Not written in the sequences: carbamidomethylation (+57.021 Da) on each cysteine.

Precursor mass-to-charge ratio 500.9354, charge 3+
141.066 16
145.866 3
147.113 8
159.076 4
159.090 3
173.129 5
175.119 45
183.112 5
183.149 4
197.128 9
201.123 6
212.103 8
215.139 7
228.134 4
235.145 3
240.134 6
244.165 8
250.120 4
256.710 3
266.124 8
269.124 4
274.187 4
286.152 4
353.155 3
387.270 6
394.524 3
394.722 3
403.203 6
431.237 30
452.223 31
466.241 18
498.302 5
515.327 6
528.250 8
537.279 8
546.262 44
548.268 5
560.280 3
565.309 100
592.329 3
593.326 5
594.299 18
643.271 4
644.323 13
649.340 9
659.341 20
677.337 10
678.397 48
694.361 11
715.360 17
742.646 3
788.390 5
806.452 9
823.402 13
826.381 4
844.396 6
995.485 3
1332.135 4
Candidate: HQSLAGTQIINYR
Confidence in the match: 99%
Other possibilities: n/a
Modified residues: none
Formula: C65H105N21O20
Monoisotopic mass: 1499.7845 Da
Matched intensity: 54%
Bonds covered: 10 of 12
Protein match: Probable clathrin heavy chain 1 (chc-1, P34574)
Position in protein: 143-155
Measured neutral mass: 1499.784 Da
Stretches of unproven order: H1-Q2, N11-Y12
Annotated peaks: 565.309 = y4, 678.397 = y5, 175.119 = y1, 452.223 = y3, 594.299 = b6, 466.241 = b4, 141.066 = int(GT-H2O), 823.402 = b8, 677.337 = b7-H2O, 806.452 = y6, 266.124 = b2, 537.279 = b5, 201.123 = int(SL), 403.203 = b8-H2O²⁺, 173.129 = int(SL-CO), 183.112 = int(SL-H2O), 228.134 = int(IN), 159.076 = int(GT), 353.155 = b3

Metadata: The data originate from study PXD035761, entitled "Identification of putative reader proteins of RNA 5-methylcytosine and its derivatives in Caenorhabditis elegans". The sample was sourced from Caenorhabditis elegans. The protease used was trypsin. The mass spectrometer used for acquisition was Q Exactive. The peak lists were processed by MaxQuant, which moves fragments of known charge to their 1+ m/z.